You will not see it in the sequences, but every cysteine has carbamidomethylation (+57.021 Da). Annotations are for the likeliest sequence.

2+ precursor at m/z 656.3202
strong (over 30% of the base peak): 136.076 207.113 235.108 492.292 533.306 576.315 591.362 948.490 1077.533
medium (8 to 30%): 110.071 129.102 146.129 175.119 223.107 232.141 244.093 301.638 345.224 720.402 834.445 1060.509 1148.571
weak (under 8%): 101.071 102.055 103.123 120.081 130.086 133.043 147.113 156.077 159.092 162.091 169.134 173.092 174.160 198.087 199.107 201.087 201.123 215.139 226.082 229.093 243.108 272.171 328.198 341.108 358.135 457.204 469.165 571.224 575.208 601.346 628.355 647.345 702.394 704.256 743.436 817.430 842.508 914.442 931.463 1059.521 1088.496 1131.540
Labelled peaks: 102.055: immonium E, 120.081: immonium F, 136.076: immonium Y, 173.092: AE-CO internal, 175.119: y1, 201.087: AE internal, 207.113: a2, 226.082: EN-H2O internal, 229.093: NN internal, 232.141: y2, 235.108: b2, 244.093: EN internal, 328.198: y3-NH3, 345.224: y3, 358.135: ENN internal, 457.204: NNEV internal, 492.292: y4, 575.208: b5-NH3, 591.362: y5, 702.394: y6-H2O, 704.256: b6-NH3, 720.402: y6, 834.445: y7, 931.463: y8-NH3, 948.490: y8, 1059.521: y9-H2O, 1060.509: y9-NH3, 1077.533: y9, 1131.540: y10-NH3, 1148.571: y10
Proposed peptides:
1) YAENNEVFLGR - firm, 99%
Mods: none
Elemental formula: C58H86N16O19
Error: +0.3 ppm
Share of listed intensity explained: 68%
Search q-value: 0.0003
Order taken from the database: none

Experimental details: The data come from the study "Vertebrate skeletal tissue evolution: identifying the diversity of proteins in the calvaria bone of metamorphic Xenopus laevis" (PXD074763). Sample species: Xenopus laevis. Experimental condition: material: calvaria bone (frontoparietal); time: stage NF60 (metamorphic tadpole). Proteolytic enzyme: trypsin. Acquisition: HCD on Q Exactive HF-X.